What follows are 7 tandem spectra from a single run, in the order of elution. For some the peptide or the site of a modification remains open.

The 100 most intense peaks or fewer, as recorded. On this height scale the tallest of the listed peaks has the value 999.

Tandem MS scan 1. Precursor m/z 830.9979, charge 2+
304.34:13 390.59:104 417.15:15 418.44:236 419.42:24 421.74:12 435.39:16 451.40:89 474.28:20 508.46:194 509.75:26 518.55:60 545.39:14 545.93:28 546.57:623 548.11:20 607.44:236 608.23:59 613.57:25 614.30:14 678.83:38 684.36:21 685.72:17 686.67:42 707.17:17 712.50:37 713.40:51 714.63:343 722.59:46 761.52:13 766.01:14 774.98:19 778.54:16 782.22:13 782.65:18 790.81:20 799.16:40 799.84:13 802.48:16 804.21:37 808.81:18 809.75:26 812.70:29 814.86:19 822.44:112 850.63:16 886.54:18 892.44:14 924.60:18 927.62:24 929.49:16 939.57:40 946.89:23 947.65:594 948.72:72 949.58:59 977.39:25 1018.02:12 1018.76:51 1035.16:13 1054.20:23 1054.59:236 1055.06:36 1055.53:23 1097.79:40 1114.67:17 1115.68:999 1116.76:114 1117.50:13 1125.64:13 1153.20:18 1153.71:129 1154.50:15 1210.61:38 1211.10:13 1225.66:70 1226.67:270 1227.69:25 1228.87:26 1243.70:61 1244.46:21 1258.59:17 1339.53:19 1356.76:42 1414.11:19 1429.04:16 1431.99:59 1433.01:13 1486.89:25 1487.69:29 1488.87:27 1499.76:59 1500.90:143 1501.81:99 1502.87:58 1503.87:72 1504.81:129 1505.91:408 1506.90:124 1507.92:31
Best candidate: [TMTpro]-LQPAPQDVGK[TMTpro]
Probability: 0.99
Fragment matches: y(8) 1115.68, b(2) 546.57, y(6) 947.65, b(4) 714.63, y(9)-NH3 1226.67, b(1) 418.44, y(3) 607.44, b(7) 1054.59, y(2) 508.46, b(8) 1153.71, y(8) iso1 1116.76, y(1) 451.40, y(6) iso1 948.72, y(9) 1243.70, a(2) 518.55, y(7) 1018.76, y(4) 722.59, a(4) 686.67, b(6) 939.57, y(8)-H2O 1097.79, b(9) 1210.61, y(9)-NH3 iso1 1227.69, b(1) iso1 419.42

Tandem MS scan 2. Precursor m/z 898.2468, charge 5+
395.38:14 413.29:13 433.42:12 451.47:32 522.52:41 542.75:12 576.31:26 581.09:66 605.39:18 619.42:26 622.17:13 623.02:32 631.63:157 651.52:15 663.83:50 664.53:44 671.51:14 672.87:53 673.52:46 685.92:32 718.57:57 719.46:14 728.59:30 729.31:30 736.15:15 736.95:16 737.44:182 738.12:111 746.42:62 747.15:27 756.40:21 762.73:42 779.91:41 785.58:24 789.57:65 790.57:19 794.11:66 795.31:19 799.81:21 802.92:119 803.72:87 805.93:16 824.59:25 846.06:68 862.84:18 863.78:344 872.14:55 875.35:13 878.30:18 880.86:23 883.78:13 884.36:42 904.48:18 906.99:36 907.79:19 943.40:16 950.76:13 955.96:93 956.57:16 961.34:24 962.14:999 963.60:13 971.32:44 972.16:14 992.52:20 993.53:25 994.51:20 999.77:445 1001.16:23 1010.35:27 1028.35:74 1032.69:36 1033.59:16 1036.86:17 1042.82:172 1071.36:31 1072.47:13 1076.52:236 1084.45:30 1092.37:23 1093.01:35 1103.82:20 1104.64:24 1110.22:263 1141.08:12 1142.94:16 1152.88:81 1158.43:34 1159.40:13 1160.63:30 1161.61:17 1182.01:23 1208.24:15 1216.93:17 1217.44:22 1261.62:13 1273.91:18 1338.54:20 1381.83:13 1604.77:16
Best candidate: [TMTpro]-QADVADQQTTELPAEN[Deamidated]GETENQSPASEEEK[TMTpro]EAK[TMTpro]
Probability: 0.55
Also possible: [TMTpro]-QADVADQQTTELPAENGETEN[Deamidated]QSPASEEEK[TMTpro]EAK[TMTpro] [0.20]
These differ only in where the modification sits.
Fragment matches for the first candidate: y(21)+++ 962.14, y(22)+++ 999.77, y(10)++ 863.78, y(25)+++ 1110.22, y(24)+++ 1076.52, y(23)+++ 1042.82, b(9)++ 631.63, b(12)++ 802.92, y(21)-H2O+++ 955.96, b(19)++ or y(26)+++ 1152.88, b(5) 789.57, b(4) 718.57, y(2) 522.52, b(7) 1032.69, y(11)++ 906.99, y(1) 451.47, b(8) 1160.63, b(3) 619.42, b(5) iso1 790.57, b(8) iso1 1161.61, b(7) iso1 1033.59, b(4) iso1 719.46

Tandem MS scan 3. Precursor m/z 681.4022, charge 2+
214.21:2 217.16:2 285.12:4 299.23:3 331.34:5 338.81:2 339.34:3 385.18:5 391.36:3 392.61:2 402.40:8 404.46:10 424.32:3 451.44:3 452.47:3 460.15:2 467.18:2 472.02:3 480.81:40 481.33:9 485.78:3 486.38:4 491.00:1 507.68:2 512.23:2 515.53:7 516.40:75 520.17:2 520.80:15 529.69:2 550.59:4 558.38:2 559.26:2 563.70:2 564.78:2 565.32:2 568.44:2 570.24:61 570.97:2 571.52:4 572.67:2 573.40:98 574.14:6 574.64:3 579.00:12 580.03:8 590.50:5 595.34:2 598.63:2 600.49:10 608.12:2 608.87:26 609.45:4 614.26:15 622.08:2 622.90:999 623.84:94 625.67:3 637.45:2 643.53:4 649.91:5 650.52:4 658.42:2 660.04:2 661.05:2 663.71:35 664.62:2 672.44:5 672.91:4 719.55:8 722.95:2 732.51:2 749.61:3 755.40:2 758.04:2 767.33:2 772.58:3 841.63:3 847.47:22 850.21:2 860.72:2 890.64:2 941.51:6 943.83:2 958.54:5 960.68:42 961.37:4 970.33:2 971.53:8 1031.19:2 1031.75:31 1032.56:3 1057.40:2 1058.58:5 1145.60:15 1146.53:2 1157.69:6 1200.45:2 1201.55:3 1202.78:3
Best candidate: [TMTpro]-VSVEQIANVV
Probability: 0.90
Fragment matches: b(3)-NH3 573.40, b(6) 960.68, b(7) 1031.75, b(5) 847.47, b(7) iso1 1032.56

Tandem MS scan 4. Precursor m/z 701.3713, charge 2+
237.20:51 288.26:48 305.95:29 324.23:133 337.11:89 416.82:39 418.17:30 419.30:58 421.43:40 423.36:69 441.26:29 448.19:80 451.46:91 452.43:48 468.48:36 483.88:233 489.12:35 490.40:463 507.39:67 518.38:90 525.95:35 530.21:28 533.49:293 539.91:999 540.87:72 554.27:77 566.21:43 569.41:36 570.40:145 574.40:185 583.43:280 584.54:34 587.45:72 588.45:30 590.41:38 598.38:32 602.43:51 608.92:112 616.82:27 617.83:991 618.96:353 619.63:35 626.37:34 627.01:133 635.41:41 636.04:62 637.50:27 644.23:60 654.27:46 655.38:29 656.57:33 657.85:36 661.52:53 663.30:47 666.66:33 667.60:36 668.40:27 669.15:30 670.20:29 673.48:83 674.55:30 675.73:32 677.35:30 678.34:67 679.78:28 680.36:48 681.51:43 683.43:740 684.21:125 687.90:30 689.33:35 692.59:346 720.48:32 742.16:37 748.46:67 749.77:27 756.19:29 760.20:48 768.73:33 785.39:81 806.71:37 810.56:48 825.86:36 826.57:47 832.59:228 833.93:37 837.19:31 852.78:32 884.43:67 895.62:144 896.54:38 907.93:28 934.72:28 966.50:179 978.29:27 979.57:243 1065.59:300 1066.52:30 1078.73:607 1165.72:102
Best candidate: [TMTpro]-NVVSQFVSSM
Probability: 0.99
Fragment matches: b(7) 1078.73, a(2) 490.40, precursor-H2O++ 692.59, b(6) 979.57, b(5) 832.59, y(9)-NH3 966.50, y(5) 570.40, y(3) 324.23, b(8) 1165.72, b(2) 518.38, y(7) 785.39, y(4) 423.36, y(8) 884.43, b(1) 419.30, y(2) 237.20, y(6)-H2O 680.36

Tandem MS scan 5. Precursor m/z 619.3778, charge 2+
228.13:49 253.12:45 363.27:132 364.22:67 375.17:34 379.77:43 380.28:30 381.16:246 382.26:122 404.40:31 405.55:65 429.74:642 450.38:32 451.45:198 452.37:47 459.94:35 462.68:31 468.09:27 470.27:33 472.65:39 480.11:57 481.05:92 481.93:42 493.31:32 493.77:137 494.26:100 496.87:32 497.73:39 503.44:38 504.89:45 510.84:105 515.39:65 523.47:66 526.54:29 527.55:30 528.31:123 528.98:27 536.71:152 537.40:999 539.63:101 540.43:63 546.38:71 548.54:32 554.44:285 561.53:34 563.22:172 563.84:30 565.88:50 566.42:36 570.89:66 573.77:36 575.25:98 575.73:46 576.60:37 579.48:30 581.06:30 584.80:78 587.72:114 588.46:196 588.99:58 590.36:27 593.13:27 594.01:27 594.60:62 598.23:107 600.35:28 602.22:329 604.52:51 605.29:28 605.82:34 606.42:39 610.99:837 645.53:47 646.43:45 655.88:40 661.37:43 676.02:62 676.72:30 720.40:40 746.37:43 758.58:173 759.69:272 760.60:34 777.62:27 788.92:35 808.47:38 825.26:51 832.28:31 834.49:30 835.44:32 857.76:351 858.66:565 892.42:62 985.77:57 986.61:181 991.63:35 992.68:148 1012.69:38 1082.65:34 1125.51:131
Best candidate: [TMTpro]-VGALLVQSF
Probability: 0.99
Fragment matches: b(6) 857.76, y(3) 381.16, b(5) 758.58, y(3)-H2O 363.27, b(7) 985.77, b(4) 645.53, y(2) 253.12, b(1) 404.40, y(8) 834.49, y(7) 777.62

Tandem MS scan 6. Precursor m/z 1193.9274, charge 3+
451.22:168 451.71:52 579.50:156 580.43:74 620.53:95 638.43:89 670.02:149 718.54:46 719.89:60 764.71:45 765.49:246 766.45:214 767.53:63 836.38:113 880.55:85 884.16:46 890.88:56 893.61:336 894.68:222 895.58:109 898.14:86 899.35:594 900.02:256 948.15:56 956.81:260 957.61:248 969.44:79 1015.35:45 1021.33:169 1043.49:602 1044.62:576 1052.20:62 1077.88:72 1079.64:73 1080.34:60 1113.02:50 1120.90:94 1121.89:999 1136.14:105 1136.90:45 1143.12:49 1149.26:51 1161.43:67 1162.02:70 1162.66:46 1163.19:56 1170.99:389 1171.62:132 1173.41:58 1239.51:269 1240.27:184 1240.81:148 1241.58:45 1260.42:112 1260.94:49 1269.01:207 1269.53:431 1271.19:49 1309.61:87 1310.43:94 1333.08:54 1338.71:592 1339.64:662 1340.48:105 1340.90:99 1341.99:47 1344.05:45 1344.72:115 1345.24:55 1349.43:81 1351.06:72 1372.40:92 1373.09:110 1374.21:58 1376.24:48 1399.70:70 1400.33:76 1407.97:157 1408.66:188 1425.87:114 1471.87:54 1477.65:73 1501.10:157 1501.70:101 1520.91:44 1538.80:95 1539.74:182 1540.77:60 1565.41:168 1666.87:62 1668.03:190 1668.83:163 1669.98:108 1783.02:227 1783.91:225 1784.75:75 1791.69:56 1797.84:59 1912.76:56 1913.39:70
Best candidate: [TMTpro]-SFVQNYPVVSIEDPFDQ[Deamidated]DDWGAWQK[TMTpro]
Probability: 0.95
Fragment matches: y(16)++ 1121.89, b(6) 1043.49, y(12)++ 899.35, b(9) 1338.71, y(19)++ 1269.53, y(17)++ 1170.99, y(5) 893.61, b(8) 1239.51, y(13)++ 956.81, y(3) 765.49, b(13) 1783.02, b(13) iso1 1783.91, y(5) iso1 894.68, b(12) 1668.03, y(14)++ 1021.33, b(24)++ 1565.41, y(1) 451.22, b(23)++ 1501.10, y(2) 579.50, b(9)++ 670.02, b(10) 1425.87, y(4) 836.38, b(21)++ 1373.09, b(17)++ 1136.14, b(11) 1538.80, b(8)++ or b(3)-H2O 620.53, b(3) 638.43, y(8) 1309.61, b(5) 880.55, y(2) iso1 580.43, y(6) 1079.64, y(9)++ 719.89, y(12) 1797.84, y(13) 1912.76, y(22)++ 1471.87, b(20)++ 1344.05, b(11)-H2O 1520.91

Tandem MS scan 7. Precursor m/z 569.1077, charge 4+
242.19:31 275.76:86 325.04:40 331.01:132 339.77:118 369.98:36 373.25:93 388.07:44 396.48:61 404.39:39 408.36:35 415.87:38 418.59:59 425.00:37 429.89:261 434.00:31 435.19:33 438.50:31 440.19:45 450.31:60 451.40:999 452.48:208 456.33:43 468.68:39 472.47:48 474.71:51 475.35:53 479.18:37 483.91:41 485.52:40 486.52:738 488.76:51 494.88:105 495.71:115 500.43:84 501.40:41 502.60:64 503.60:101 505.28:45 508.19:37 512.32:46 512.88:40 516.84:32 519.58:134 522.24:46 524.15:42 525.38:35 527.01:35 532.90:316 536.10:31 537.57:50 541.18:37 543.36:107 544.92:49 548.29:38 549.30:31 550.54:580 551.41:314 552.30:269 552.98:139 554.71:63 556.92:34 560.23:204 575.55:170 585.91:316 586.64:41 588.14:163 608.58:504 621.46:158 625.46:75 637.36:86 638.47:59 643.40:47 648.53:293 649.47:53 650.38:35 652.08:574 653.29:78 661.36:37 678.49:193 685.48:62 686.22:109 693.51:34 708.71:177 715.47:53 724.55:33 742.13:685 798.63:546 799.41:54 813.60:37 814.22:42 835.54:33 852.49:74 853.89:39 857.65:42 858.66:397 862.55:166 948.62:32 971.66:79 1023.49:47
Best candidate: [TMTpro]-TLEPLIQAAQLLQVK[TMTpro]
Probability: 0.99
Fragment matches: y(1) 451.40, b(6)++ 486.52, b(11)++ 742.13, y(2) 550.54, y(9)++ 652.08, b(12)++ 798.63, b(5) 858.66, b(8)++ 585.91, b(3) 648.53, b(5)++ 429.89, y(1) iso1 452.48, y(3) 678.49, y(10)++ 708.71, b(13)++ 862.55, y(8)++ 588.14, b(9)++ 621.46, b(2) 519.58, y(3)++ 339.77, y(2)++ 275.76, b(6) 971.66, b(3) iso1 649.47, y(12)++ 813.60

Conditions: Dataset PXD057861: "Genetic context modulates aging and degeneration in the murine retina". The sample analysed here came from Mus musculus. Protease used: trypsin. Acquired on Orbitrap Eclipse with CID. Fragment m/z values are accurate only to about 0.5.